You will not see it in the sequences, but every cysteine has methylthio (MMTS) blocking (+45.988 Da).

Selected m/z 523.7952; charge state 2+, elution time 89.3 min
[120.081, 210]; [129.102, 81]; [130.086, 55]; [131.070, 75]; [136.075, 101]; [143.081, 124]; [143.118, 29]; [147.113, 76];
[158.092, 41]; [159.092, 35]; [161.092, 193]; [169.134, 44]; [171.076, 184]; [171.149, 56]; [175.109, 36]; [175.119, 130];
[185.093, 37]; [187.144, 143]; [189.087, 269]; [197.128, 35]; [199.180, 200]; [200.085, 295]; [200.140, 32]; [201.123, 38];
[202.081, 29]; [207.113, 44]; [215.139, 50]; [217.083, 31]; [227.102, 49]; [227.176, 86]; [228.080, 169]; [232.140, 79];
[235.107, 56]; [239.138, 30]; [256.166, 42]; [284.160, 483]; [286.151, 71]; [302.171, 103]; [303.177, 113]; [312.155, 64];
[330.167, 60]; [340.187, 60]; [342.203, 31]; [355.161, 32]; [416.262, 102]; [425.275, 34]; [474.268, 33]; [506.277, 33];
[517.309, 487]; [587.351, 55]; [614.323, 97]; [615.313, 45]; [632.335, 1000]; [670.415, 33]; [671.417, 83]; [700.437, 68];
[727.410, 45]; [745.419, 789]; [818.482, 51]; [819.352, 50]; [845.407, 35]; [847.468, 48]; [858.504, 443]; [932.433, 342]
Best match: STLLDTLAGR [0.75]; or TSLLDTLAGR [0.15]
The evidence is split between these peptides.
Precursor neutral mass: 1045.576 Da
Fragment matches for the first candidate: y1-NH3 = 158.092, a2 = 161.092, b2-H2O = 171.076, y1 = 175.119, TL-CO internal = 187.144, b2 = 189.087, TL-H2O internal = 197.128, LL-CO internal = 199.180, TL internal = 215.139, DT internal = 217.083, LL internal = 227.176, y2 = 232.140, b3-H2O = 284.160, y3-NH3 = 286.151, b3 = 302.171, y3 = 303.177, LDT-H2O internal = 312.155, LDT internal = 330.167, LLD internal = 342.203, y4 = 416.262, y5 = 517.309, y6-H2O = 614.323, y6-NH3 = 615.313, y6 = 632.335, y7-H2O = 727.410, y7 = 745.419, y8 = 858.504

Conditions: Source organism: Marchantia polymorpha. enzyme=trypsin. The fragmentation method was HCD, and the measurements were made on Orbitrap Exploris 480.